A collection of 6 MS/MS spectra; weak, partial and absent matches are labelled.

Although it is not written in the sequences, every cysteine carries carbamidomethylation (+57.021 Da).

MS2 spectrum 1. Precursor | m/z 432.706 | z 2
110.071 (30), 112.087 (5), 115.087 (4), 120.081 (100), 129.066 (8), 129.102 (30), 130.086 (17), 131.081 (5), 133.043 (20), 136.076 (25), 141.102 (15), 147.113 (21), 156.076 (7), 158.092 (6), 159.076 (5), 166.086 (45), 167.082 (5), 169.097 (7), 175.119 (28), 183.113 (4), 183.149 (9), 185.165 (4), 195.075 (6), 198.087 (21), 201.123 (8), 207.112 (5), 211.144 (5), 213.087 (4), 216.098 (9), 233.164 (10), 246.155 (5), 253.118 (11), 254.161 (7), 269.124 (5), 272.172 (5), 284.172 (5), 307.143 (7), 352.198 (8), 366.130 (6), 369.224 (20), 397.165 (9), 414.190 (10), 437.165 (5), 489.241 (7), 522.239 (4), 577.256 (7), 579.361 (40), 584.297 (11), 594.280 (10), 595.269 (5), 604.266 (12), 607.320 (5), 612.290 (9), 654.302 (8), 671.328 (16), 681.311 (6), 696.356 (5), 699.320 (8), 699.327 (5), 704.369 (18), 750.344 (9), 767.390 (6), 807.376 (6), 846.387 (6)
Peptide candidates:
1. CPRPTSF, fairly high
Formula: C37H57N11O11S | Bonds covered: 5 of 6
Ions assigned:
| m/z | ion |
|---|---|
| 120.08 | Imm-F |
| 166.09 | y1 |
| 133.04 | a1 |
| 704.37 | y6 |
| 671.33 | a6 |
| 253.12 | y2 |
| 584.30 | a5 |
| 594.28 | b5-H2O |
| 414.19 | b3 |
| 612.29 | b5 |
| 397.17 | b3-NH3 |
| 681.31 | b6-H2O |
| 699.33 | b6 |
| 595.27 | b5-NH3 |
| 607.32 | y5 |
| 112.09 | Imm-R-NH3 |

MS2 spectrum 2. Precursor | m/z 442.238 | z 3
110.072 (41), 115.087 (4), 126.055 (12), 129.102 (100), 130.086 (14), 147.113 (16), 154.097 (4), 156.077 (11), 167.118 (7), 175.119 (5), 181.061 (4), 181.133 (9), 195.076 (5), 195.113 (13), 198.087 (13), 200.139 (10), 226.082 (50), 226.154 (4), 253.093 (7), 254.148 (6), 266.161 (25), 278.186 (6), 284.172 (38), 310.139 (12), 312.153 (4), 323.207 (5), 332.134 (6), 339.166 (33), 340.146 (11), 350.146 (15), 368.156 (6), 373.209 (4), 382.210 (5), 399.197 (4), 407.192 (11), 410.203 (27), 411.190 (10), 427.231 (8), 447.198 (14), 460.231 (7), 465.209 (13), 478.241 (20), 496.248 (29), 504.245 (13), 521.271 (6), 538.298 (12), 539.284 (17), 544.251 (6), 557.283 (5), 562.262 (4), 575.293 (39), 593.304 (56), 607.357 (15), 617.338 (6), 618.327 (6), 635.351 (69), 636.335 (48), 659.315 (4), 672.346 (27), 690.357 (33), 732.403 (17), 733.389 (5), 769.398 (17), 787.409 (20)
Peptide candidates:
1. QDLAKPPPPD(-h2o)HK, low
2. QD(-h2o)LAKPPPPDHK, very low
Ions assigned (best match):
| m/z | ion |
|---|---|
| 129.10 | y1-H2O |
| 635.35 | b6-H2O |
| 226.08 | b2-H2O |
| 636.34 | b6-NH3 |
| 110.07 | Imm-H |
| 575.29 | y5 |
| 284.17 | y2 |
| 339.17 | b3-H2O |
| 672.35 | y6 |
| 410.20 | b4-H2O |
| 266.16 | y2-H2O |
| 478.24 | y4 |
| 539.28 | b5-NH3 |
| 769.40 | y7 |
| 732.40 | b7-H2O |
| 147.11 | y1 |
| 130.09 | y1-NH3 |
| 195.11 | int PP |
| 538.30 | b5-H2O |
| 200.14 | int AK |
| 411.19 | b4-NH3 |
| 167.12 | int PP-CO |
| 460.23 | y4-H2O |
| 521.27 | b10++ |
| 332.13 | int PD(-h2o)H |
| 557.28 | y5-H2O |
| 733.39 | b7-NH3 |
| 195.08 | int PD(-h2o) |
| 323.21 | int KPP |
| 226.15 | int KP |

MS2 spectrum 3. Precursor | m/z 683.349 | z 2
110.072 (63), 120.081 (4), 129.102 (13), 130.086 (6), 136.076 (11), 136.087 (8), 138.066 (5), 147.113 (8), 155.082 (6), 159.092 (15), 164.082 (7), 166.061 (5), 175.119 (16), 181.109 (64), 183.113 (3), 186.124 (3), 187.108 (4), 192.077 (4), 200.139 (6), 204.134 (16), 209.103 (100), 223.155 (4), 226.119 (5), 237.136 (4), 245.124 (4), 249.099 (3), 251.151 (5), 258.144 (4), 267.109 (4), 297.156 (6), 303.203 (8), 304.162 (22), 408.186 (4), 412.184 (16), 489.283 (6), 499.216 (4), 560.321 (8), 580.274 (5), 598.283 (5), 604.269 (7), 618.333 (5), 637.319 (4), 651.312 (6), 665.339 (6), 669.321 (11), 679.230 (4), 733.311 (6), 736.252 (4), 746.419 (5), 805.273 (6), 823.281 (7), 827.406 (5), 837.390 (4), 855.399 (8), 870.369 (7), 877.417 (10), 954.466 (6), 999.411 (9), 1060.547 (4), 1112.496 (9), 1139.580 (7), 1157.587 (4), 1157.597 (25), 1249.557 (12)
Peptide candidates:
1. HAPGAADSVAWVGK, high
Formula: C61H92N18O18 | Bonds covered: 8 of 13
Ions assigned:
| m/z | ion |
|---|---|
| 209.10 | b2 |
| 181.11 | a2 |
| 110.07 | Imm-H |
| 1157.60 | y12 |
| 204.13 | y2 |
| 412.18 | int PGAAD |
| 159.09 | Imm-W |
| 129.10 | y1-H2O |
| 877.42 | b10 |
| 560.32 | y5 |
| 147.11 | y1 |
| 303.20 | y3 |
| 1139.58 | y12-H2O |
| 297.16 | int APGA |
| 489.28 | y4 |
| 155.08 | int PG |
| 130.09 | y1-NH3 |
| 746.42 | y7 |
| 226.12 | int APG |
| 1060.55 | y11 |
| 258.14 | int SVA |
| 499.22 | int PGAADS |
| 187.11 | y2-NH3 |
| 186.12 | y2-H2O |

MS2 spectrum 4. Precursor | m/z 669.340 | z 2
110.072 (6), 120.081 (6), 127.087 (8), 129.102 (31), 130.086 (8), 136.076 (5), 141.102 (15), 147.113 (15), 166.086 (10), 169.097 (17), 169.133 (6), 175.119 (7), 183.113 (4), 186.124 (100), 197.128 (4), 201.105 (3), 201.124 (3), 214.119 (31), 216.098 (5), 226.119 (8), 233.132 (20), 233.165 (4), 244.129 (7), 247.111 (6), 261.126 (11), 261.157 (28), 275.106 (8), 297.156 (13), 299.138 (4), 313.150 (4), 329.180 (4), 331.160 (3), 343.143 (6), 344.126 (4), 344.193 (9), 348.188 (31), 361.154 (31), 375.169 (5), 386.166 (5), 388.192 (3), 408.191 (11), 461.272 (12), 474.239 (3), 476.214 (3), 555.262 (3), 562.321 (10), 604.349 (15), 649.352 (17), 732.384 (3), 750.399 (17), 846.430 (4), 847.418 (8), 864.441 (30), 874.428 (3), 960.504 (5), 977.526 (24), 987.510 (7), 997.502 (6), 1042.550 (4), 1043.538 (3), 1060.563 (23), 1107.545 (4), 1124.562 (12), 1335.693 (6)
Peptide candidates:
1. NVM(ox)LNTSTLSNK, high
Formula: C54H96N16O21S | Bonds covered: 10 of 11
Ions assigned:
| m/z | ion |
|---|---|
| 186.12 | a2 |
| 361.15 | b3 |
| 129.10 | y1-H2O |
| 214.12 | b2 |
| 348.19 | y3 |
| 864.44 | y8 |
| 261.16 | y2 |
| 977.53 | y9 |
| 1060.56 | y10-CH4SO |
| 233.13 | int M(ox)L-CO |
| 649.35 | y6 |
| 750.40 | y7 |
| 147.11 | y1 |
| 297.16 | b3-CH4SO |
| 461.27 | y4 |
| 1124.56 | y10 |
| 261.13 | int M(ox)L |
| 562.32 | y5 |
| 847.42 | y8-NH3 |
| 130.09 | y1-NH3 |
| 244.13 | y2-NH3 |
| 247.11 | int VM(ox) |
| 343.14 | b3-H2O |
| 216.10 | int NT |
| 960.50 | y9-NH3 |
| 375.17 | int M(ox)LN |
| 846.43 | y8-H2O |
| 183.11 | int LS-H2O |
| 344.13 | b3-NH3 |
| 329.18 | int LNT |
| 1107.55 | y10-NH3 |
| 331.16 | y3-NH3 |
| 201.12 | int LS |
| 732.38 | y7-H2O |
| 474.24 | b4 |
| 476.21 | int M(ox)LNT |

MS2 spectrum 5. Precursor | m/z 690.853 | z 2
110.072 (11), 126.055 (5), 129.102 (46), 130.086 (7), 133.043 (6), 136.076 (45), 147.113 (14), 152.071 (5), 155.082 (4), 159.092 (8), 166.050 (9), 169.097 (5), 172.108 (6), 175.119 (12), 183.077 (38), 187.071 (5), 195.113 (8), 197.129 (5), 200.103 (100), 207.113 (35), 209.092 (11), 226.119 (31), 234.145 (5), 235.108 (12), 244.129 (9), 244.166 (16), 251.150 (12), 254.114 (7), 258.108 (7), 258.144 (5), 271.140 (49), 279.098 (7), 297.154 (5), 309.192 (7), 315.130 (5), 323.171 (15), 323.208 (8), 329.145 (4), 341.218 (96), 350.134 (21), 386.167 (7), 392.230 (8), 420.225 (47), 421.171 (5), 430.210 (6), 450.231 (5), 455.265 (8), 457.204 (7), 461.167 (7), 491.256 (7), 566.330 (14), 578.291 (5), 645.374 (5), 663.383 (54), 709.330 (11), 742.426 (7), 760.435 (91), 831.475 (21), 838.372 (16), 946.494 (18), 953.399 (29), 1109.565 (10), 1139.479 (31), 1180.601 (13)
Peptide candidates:
1. AQAYDAPPPQPPK via the M+1 peak, high
Formula: C63H94N16O19 | Bonds covered: 10 of 12
Ions assigned:
| m/z | ion |
|---|---|
| 200.10 | b2 |
| 341.22 | y3 |
| 760.44 | y7 |
| 663.38 | y6 |
| 271.14 | b3 |
| 420.23 | int PPPQ |
| 129.10 | y1-H2O |
| 136.08 | Imm-Y |
| 183.08 | b2-NH3 |
| 207.11 | int AY-CO |
| 226.12 | int PQ |
| 831.48 | y8 |
| 350.13 | int AYD |
| 946.49 | y9 |
| 244.17 | y2 |
| 323.17 | int PPQ |
| 566.33 | y5 |
| 147.11 | y1 |
| 1180.60 | y11 |
| 235.11 | int AY |
| 1109.57 | y10 |
| 323.21 | y3-H2O |
| 195.11 | int PP |
| 279.10 | int YD |
| 254.11 | b3-NH3 |
| 130.09 | y1-NH3 |
| 172.11 | a2 |
| 421.17 | int AYDA |
| 169.10 | int AP |
| 187.07 | int DA |

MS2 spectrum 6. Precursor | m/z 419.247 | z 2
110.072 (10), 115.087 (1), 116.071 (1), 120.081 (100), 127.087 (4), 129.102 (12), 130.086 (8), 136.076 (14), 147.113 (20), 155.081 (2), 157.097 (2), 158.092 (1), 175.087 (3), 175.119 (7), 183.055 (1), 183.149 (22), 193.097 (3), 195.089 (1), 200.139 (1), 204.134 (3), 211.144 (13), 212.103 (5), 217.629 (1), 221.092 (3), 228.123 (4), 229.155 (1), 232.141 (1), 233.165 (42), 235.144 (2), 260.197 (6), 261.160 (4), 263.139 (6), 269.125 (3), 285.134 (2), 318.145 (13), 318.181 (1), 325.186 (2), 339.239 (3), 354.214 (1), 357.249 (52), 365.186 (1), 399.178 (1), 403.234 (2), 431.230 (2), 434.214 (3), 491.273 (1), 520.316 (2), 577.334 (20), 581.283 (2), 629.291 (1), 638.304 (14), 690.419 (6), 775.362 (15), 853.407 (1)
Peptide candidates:
1. FIGYPIK, high
Formula: C43H64N8O9 | Bonds covered: 6 of 6
Ions assigned:
| m/z | ion |
|---|---|
| 120.08 | Imm-F |
| 357.25 | y3 |
| 233.17 | a2 |
| 183.15 | int PI-CO |
| 147.11 | y1 |
| 577.33 | y5 |
| 136.08 | Imm-Y |
| 211.14 | int PI |
| 318.15 | int GYP |
| 129.10 | y1-H2O |
| 130.09 | y1-NH3 |
| 690.42 | y6 |
| 260.20 | y2 |
| 261.16 | b2 |
| 193.10 | int GY-CO |
| 221.09 | int GY |
| 339.24 | y3-H2O |
| 431.23 | int IGYP |
| 520.32 | y4 |
| 318.18 | b3 |

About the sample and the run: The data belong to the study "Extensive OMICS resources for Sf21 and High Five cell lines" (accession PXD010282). Organisms in this study: Spodoptera frugiperda and Trichoplusia ni. For digestion, trypsin was used. Peaks come from MaxQuant's processed lists, in which most multiply charged fragments are given as 1+.